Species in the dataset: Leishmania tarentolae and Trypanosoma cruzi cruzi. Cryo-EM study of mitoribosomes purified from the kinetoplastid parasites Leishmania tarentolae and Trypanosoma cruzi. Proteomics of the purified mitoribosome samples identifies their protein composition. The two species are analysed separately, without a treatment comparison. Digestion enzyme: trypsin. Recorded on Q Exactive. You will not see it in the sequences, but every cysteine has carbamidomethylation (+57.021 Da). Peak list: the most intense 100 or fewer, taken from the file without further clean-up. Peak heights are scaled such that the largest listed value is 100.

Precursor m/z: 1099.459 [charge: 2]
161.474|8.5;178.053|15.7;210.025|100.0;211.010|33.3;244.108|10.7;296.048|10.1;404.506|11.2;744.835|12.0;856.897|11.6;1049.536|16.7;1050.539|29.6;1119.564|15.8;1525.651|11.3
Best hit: GWSSSDGDDGDVSGESSSTPLR (60%)
Peak labels:
- y11, 1119.564
- b2 +GW, 244.108